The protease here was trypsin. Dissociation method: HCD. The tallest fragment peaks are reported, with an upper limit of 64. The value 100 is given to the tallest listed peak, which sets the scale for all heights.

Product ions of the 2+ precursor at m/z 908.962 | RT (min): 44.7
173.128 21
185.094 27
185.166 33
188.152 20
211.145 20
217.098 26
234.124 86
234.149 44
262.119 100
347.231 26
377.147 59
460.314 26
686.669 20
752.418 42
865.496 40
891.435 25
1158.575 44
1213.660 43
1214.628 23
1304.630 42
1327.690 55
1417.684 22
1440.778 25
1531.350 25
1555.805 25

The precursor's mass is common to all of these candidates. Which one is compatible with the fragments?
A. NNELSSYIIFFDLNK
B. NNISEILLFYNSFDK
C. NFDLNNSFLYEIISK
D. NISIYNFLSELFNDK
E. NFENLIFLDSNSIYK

The answer is C, NFDLNNSFLYEIISK. Per candidate, the matched b and y ions number 0 for A, 1 for B, 11 for C, 1 for D and 2 for E.

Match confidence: secure, 99%
Marked peaks:
- a2, 234.124
- y2, 234.149
- b2, 262.119
- y3, 347.231
- b3, 377.147
- y4, 460.314
- y6, 752.418
- y7, 865.496
- y10, 1213.660
- y11, 1327.690
- y12, 1440.778
- y13, 1555.805